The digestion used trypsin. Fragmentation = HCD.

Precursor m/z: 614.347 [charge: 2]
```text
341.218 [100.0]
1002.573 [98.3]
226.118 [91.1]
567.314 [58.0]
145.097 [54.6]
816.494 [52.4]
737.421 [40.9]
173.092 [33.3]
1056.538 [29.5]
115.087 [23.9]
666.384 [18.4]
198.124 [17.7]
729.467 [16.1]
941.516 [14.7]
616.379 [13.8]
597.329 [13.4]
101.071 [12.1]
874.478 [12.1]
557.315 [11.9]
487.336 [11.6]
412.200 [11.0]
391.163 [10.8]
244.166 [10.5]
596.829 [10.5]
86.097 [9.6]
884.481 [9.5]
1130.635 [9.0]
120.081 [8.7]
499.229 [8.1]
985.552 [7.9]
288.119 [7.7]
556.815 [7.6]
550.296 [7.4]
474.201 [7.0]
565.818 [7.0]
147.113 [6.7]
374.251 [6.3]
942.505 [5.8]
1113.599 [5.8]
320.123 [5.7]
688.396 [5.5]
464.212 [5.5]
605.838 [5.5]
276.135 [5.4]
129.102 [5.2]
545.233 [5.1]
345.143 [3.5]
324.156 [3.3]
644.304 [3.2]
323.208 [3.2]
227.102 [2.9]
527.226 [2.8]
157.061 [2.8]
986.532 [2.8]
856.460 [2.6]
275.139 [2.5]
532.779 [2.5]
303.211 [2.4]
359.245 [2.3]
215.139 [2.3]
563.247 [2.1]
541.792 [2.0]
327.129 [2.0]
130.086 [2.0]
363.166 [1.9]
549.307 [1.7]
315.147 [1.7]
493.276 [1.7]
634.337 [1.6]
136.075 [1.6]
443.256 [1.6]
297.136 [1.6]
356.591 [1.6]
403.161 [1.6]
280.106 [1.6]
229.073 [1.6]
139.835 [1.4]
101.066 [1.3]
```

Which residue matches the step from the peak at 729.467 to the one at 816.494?
The interval measures 87.027 and matches serine (S), residue mass 87.032.

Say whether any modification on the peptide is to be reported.
No, nothing to report.

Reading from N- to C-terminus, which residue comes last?
It is lysine (K).

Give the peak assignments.
* 86.10 = immonium L/I
* 101.07 = immonium Q
* 129.10 = y1-H2O
* 130.09 = y1-NH3
* 147.11 = y1
* 198.12 = a2
* 226.12 = b2
* 303.21 = y2
* 315.15 = internal QW
* 374.25 = y3
* 412.20 = b3
* 487.34 = y4
* 493.28 = y8-NH3++
* 499.23 = b4
* 532.78 = b9-NH3++
* 556.82 = y9-H2O++
* 565.82 = y9++
* 605.84 = prec-NH3++
* 616.38 = y5
* 729.47 = y6
* 816.49 = y7
* 985.55 = y8-NH3
* 1002.57 = y8
* 1113.60 = y9-NH3
* 1130.64 = y9

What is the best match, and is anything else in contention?
PQWSLELARK
Match confidence: very strong

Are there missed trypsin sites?
1: after R9.

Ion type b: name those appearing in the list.
b2, b3 and b4.

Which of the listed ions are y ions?
y1, y2, y3, y4, y5, y6, y7, y8 and y9.